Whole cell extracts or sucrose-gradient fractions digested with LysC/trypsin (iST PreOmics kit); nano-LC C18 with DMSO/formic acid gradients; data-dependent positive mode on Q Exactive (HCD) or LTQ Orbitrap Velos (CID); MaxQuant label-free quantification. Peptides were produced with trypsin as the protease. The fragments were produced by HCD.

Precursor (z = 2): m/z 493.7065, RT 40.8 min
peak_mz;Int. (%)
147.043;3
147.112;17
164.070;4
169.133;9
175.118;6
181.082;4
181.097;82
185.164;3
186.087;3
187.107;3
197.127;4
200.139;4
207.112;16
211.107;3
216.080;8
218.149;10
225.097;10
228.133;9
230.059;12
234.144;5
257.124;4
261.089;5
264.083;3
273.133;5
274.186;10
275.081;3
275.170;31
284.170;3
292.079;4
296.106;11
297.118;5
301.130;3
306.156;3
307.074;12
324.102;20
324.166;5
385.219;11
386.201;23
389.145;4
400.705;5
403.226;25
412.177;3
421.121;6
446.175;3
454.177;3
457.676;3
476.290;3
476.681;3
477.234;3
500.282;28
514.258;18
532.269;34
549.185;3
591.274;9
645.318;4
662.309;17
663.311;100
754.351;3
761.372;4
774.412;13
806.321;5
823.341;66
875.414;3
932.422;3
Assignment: YC(+57.02)MEQGAK (99%)
Mods: carbamidomethylation on C2
Calculated mass: 985.3997 Da
Bond coverage: 7 of 7
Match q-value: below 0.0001
Order taken from the database: none
Marked peaks: y6 (663.311), y7 (823.341), y5 (532.269), y3 (275.170), y4 (403.226), y4-NH3 (386.201), b2 (324.102), y5-H2O (514.258), y1 (147.112), y4-H2O (385.219), a2 (296.106), y2 (218.149), int C(+57.02)ME (421.121), y7-NH3 (806.321), int ME (261.089), y2-H2O (200.139), int C(+57.02)M (292.079), int QGA (257.124), int MEQ (389.145), int C(+57.02)M-CO (264.083), y7++ (412.177), int QG (186.087)